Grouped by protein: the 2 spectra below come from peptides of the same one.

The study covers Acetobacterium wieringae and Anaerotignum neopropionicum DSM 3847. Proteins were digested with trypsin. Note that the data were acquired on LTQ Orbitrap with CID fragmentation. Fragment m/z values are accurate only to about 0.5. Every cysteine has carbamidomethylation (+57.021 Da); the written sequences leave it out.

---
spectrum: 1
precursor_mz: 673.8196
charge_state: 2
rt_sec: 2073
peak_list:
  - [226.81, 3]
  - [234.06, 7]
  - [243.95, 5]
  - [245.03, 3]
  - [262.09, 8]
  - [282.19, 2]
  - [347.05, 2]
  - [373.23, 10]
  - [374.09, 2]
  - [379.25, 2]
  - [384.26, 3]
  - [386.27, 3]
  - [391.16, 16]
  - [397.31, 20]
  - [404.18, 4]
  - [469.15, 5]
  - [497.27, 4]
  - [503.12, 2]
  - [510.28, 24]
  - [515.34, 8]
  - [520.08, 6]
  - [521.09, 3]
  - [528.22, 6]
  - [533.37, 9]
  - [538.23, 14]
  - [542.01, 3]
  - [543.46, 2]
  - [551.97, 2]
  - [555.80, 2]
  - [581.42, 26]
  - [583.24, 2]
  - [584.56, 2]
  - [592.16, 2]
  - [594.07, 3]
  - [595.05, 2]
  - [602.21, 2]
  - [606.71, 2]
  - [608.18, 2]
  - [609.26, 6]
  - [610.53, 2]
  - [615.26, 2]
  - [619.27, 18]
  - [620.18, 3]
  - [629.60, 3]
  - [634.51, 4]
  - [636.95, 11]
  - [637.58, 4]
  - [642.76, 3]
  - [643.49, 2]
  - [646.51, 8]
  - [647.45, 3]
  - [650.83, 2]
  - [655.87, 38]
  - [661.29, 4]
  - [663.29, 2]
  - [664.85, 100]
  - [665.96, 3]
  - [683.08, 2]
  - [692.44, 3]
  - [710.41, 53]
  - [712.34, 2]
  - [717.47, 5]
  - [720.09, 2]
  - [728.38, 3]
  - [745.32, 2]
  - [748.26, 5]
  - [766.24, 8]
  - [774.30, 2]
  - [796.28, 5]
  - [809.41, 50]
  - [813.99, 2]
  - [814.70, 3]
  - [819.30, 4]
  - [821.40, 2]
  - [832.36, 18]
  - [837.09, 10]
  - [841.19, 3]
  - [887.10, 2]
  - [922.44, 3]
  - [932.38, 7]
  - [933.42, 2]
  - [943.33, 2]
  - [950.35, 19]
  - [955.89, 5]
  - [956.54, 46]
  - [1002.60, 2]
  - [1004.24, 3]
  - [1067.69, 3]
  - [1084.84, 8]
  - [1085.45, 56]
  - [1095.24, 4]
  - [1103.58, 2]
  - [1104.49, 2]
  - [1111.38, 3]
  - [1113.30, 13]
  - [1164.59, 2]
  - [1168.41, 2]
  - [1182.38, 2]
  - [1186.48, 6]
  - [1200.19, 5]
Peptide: CTEFVEALYSK
Match confidence: secure, 99%
Fragment ions: 243.95 b2-H2O, 262.09 b2, 373.23 b3-H2O, 374.09 b3-H2O isotope, 379.25 y3-H2O, 391.16 b3, 397.31 y3, 510.28 y4, 520.08 b4-H2O, 538.23 b4, 581.42 y5, 619.27 b5-H2O, 620.18 b5-H2O isotope, 664.85 precursor-H2O++, 692.44 y6-H2O, 710.41 y6, 748.26 b6-H2O, 766.24 b6, 809.41 y7, 819.30 b7-H2O, 837.09 b7, 932.38 b8-H2O, 933.42 b8-H2O isotope, 950.35 b8, 956.54 y8, 1085.45 y9, 1113.30 b9, 1186.48 y10

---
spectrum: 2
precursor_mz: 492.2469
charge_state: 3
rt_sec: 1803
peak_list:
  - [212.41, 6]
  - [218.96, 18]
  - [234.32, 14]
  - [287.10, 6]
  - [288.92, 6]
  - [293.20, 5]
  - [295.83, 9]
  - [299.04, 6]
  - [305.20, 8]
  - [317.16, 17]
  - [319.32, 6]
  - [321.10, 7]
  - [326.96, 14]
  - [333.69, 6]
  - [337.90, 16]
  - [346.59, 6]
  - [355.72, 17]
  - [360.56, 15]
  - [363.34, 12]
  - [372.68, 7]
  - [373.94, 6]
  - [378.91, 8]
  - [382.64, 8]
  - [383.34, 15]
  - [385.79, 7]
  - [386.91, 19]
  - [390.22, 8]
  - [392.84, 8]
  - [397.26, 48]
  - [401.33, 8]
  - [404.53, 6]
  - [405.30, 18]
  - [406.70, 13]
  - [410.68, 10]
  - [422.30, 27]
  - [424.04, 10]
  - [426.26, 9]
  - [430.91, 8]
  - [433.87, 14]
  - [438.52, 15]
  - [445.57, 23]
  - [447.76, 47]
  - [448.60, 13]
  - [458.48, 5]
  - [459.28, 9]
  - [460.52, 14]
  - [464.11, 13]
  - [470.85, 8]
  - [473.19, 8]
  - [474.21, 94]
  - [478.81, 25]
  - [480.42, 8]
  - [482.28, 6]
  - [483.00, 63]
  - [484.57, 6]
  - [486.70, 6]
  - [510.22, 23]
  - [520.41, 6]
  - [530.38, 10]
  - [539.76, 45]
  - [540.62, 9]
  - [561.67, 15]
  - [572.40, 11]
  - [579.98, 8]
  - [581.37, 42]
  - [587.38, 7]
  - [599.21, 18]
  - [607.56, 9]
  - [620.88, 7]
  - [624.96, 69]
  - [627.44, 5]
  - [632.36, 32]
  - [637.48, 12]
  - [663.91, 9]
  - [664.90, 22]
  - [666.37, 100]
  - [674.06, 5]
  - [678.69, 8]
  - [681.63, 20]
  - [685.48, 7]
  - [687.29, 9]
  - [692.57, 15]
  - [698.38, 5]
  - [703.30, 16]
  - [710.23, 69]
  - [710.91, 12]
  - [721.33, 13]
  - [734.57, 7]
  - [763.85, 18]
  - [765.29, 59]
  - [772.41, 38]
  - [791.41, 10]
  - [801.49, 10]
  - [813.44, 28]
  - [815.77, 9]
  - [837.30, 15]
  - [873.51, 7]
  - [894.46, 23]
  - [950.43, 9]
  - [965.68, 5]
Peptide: KCTEFVEALYSK
Match confidence: secure, 99%
Fragment ions: 234.32 y2, 333.69 b5++, 355.72 y6++, 383.34 b6++, 390.22 b3, 397.26 y3, 405.30 y7++, 447.76 b7++, 478.81 y8++, 483.00 b8++, 510.22 y4, 539.76 b9++, 581.37 y5, 664.90 b11++ or y11-H2O++, 666.37 b5, 674.06 y11++, 765.29 b6, 894.46 b7

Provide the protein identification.
Cyclodeaminase/cyclohydrolase family protein (fchA, A0A1F2PCK9, Acetobacterium wieringae).

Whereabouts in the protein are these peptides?
KCTEFVEALYSK (17-28), CTEFVEALYSK (18-28).

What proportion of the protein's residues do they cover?
12/219 residues (5%).